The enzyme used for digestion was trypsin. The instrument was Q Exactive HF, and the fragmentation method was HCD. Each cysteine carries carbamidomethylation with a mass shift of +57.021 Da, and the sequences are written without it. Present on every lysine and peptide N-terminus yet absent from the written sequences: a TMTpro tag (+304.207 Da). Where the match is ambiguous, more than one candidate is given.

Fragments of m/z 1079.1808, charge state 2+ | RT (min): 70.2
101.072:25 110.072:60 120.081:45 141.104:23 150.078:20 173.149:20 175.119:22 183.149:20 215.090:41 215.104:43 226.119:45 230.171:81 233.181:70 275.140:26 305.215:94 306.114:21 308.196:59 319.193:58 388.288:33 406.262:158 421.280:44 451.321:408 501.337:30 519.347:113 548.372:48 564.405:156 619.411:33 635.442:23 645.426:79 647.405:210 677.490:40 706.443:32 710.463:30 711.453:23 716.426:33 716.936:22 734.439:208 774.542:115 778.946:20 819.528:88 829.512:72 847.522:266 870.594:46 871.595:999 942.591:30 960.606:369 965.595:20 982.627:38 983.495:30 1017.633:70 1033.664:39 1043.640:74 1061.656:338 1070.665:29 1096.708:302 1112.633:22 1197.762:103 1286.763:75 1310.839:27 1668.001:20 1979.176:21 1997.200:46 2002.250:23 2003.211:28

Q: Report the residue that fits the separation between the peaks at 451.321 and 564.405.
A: Gap 113.084: leucine or isoleucine (L/I), residue mass 113.084.

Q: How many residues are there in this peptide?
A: 14 residues in total.

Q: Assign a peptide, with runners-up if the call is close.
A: TLQSLLTPQPPLLK [secure, 99%]

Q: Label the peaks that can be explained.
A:
y5: 871.60
y1: 451.32
b6: 960.61
b7: 1061.66
y7: 1096.71
b5: 847.52
b3: 647.41
b4: 734.44
b1: 406.26
y2: 564.41
y4: 774.54
b2: 519.35
y8: 1197.76
intact tag: 305.22
a5: 819.53
b9: 1286.76
b7-H2O: 1043.64
b5-H2O: 829.51
internal-PPL: 308.20
internal-PQ: 226.12
internal-PPLL: 421.28
y3: 677.49
a7: 1033.66
y6-NH3: 982.63
a3: 619.41
b4-H2O: 716.43
a4: 706.44
b2-H2O: 501.34
b6-H2O: 942.59
prec-NH3 2+: 1070.67
y9: 1310.84
imm. Q: 101.07

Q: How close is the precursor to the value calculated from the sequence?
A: Taking 1079.1788 as the calculated m/z, the error equals +1.9 ppm.

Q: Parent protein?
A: Nuclear pore complex protein Nup205 (NUP205, Q92621), residues 1535 to 1548.

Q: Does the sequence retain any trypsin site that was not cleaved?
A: None present.